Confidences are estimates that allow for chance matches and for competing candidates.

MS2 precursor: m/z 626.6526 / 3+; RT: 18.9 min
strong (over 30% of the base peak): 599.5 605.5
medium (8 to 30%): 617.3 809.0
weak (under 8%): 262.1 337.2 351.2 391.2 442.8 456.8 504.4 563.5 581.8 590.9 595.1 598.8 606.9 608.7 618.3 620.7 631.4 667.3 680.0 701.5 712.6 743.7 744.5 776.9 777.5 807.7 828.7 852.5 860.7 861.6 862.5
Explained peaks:
262.1	y2
617.3	y5
351.2	b2 2+
631.4	b7 2+
744.5	b9 2+
809.0	b10 2+
618.3	y5 13C
Candidate: (tmt)-NK(tmt)PNM(ox)SDPEESR
Probability correct: 0.99
Mods: a TMT 6/10/11-plex tag on the N-terminus, a TMT 6/10/11-plex tag on K2 and oxidation on M5 | Calculated monoisotopic mass: 1876.9355 Da | Bonds covered: 4 of 11 | Species: Homo sapiens | Neutral mass: 1876.936 Da | Stretches of unproven order: N1-K2, P3-D7, P8-E9, S11-R12

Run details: Derived from Homo sapiens. Conditions of this sample: fraction: 17. Protein digestion was performed with trypsin. The fragmentation method was CID, and the measurements were made on Orbitrap Fusion Lumos. The fragment scans are low resolution (about ±0.5 m/z).